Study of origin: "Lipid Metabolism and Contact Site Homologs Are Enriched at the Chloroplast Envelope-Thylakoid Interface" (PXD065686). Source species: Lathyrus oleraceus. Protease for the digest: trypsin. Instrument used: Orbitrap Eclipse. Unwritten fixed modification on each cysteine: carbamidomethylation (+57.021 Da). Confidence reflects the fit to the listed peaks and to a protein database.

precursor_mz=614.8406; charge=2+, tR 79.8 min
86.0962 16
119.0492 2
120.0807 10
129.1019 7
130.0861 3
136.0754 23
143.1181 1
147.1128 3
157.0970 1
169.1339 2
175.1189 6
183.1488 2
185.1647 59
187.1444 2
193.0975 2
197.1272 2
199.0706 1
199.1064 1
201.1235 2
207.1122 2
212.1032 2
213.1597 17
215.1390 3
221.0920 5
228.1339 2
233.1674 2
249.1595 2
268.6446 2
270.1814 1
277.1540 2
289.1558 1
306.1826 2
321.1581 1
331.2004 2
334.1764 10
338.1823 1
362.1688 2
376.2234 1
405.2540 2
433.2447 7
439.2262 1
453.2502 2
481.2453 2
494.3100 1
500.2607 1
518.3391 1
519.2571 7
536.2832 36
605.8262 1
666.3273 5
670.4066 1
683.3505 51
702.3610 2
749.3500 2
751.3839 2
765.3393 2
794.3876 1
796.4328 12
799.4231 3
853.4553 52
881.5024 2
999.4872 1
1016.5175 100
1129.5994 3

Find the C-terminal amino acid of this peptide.
Arginine, R.

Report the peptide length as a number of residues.
Residues: 10.

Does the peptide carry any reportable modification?
Nope.

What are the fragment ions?
175.1189 is y1; 338.1823 is y2; 439.2262 is y3; 536.2832 is y4; 683.3505 is y5; 796.4328 is y6; 853.4553 is y7; 1016.5175 is y8; 1129.5994 is y9; 213.1597 is b2; 376.2234 is b3; 433.2447 is b4; 321.1581 is y2-NH3; 519.2571 is y4-NH3; 666.3273 is y5-NH3; 999.4872 is y8-NH3; 185.1647 is a2; 193.0975 is int YG-CO; 199.1064 is int PT; 221.0920 is int YG; 249.1595 is int IY-CO; 277.1540 is int IY; 334.1764 is int IYG; 362.1688 is int PTY; 481.2453 is int YGIF; 86.0962 is imm L/I; 120.0807 is imm F; 136.0754 is imm Y

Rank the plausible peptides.
VIYGIFPTYR
Confidence: confident

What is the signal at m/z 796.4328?
The annotation at m/z 796.4328 is y6, which stands for the last 6 residues (IFPTYR), charge 1+.